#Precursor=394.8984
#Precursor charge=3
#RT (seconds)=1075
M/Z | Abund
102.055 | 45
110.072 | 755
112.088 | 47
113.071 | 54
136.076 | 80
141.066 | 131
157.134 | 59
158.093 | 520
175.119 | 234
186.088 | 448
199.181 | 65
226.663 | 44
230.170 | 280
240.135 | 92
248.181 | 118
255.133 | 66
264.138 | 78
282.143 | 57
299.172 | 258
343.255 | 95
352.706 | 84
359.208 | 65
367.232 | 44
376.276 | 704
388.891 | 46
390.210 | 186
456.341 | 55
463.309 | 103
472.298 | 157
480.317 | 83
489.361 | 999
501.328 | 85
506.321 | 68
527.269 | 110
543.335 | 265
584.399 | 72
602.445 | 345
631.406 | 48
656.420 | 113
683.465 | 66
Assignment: [+229.1629]-EIALHTNR - 99%
Modified residues: a TMT 6/10/11-plex tag on the N-terminus | Chemical formula: C48[13C]4H88N15[15N]O15 | Calculated monoisotopic mass: 1181.6720 Da | Precursor mass error: +1.2 ppm | Bonds covered: 5 of 7 | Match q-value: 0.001 | Protein match: Pikachurin (Egflam, A0A8I6GJD5) | Protein's organism: Rattus norvegicus | Neutral mass: 1181.673 Da
Peak annotations:
102.055 → immonium E
110.072 → immonium H
112.088 → immonium R-NH3
158.093 → y1-NH3+
175.119 → y1+
230.170 → whole tag
255.133 → y4-H2O++
264.138 → y4++
388.891 → precursor-H2O+++
390.210 → y3+
472.298 → b2+
527.269 → y4+
543.335 → b3+
656.420 → b4+

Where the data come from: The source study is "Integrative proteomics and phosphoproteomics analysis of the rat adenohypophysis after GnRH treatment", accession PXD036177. The biological source of the sample is Rattus norvegicus. Conditions of this sample: material: adenohypophysis; multiplexed conditions: negative control and GnRH (gonadorelin) treated. The peptides result from digestion with trypsin. Spectra were acquired by HCD fragmentation; the instrument was Q Exactive HF.